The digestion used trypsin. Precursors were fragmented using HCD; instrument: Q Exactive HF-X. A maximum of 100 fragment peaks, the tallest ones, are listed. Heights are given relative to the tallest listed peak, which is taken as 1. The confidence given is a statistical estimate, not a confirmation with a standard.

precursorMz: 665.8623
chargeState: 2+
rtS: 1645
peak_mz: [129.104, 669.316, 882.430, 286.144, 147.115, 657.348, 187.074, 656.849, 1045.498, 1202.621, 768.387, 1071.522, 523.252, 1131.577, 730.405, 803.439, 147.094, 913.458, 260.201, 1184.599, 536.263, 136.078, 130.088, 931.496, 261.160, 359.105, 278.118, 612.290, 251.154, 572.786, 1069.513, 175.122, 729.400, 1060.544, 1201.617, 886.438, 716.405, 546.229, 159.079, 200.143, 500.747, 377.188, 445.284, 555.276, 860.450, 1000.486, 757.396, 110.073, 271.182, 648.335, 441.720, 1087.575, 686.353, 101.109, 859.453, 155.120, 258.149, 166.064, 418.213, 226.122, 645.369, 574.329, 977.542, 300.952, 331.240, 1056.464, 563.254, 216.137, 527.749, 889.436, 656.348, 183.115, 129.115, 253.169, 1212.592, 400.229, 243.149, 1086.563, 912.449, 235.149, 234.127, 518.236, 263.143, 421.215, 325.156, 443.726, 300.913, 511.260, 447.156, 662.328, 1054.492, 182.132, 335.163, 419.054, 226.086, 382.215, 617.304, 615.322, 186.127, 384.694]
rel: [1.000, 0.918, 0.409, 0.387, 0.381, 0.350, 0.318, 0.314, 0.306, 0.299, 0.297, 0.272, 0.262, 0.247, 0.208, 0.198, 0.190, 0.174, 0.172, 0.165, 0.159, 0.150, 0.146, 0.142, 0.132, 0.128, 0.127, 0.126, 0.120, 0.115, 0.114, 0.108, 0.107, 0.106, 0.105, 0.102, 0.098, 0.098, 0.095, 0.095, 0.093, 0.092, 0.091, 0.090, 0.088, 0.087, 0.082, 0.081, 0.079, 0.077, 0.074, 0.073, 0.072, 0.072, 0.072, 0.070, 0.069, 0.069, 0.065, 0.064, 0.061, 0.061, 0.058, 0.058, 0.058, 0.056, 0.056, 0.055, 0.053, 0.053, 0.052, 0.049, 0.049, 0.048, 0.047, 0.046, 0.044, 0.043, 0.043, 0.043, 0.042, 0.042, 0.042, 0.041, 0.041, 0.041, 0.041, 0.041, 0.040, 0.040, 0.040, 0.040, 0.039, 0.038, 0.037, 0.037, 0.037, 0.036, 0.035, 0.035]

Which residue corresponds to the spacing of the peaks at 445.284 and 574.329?
A gap of 129.045 fits glutamate (E), residue mass 129.043.

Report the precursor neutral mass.
The neutral mass is 1329.710 Da, from (m/z − 1.00728) × 2.

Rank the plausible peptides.
KAAEQSAAENALK
Posterior probability: 99%

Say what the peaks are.
a1 101.109
y1-H2O 129.104
y1-NH3 130.088
y1 147.115
int(SA) 159.079
b2-H2O 182.132
b2-NH3 183.115
b2 200.143
b3-H2O 253.169
y2 260.201
b3 271.182
y3 331.240
b4-H2O 382.215
b4 400.229
b9^2 443.726
y4 445.284
b10^2 500.747
b5-NH3 511.260
b11-NH3^2 527.749
b11^2 536.263
y5 574.329
b6 615.322
y6 645.369
precursor-H2O^2 656.849
precursor-NH3^2 657.348
b7 686.353
y7 716.405
a8 729.400
b8 757.396
y8 803.439
b9 886.438
y9 931.496
b10 1000.486
b11-NH3 1054.492
y10 1060.544
b11 1071.522
y11 1131.577
b12 1184.599
y12 1202.621
Likely also present: GEVYNVGGHNER/2 at m/z 665.82, with y1 175.122, b2 187.074, b3 286.144, y3 418.213, y4 555.276, b5 563.254, b6 662.328, y6 669.316, y7 768.387, y8 882.430, y9 1045.498